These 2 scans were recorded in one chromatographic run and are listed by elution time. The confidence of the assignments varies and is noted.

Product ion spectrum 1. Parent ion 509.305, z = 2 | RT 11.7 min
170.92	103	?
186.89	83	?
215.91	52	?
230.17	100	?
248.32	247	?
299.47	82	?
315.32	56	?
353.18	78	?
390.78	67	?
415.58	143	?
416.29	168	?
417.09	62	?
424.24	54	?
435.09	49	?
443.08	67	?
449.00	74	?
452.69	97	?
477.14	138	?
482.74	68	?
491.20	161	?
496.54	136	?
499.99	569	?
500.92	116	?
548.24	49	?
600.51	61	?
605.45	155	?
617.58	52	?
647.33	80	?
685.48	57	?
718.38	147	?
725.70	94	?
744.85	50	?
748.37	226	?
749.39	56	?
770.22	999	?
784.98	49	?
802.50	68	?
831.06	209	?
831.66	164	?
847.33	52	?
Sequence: unassigned

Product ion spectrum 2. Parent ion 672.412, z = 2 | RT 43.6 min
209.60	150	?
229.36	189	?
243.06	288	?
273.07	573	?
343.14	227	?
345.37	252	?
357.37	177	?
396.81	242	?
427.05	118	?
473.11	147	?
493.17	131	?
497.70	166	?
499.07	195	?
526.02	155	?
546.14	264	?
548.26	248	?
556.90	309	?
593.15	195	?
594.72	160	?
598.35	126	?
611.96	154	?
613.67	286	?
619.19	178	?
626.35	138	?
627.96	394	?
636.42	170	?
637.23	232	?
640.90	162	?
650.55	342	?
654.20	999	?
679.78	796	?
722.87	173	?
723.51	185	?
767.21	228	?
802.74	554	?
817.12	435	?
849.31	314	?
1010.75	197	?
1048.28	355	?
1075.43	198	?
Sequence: not identified

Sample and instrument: The sample was obtained from Trichococcus patagoniensis. Sample details: strain: DSM 18806T; material: cells; treatment: growth at 30 °C; extract: French press lysate, in-gel tryptic digest; fraction: gel slice d. The enzyme used for digestion was trypsin. Data were collected with CID fragmentation on LTQ Orbitrap. MS2 resolution: low (0.5 m/z tolerance).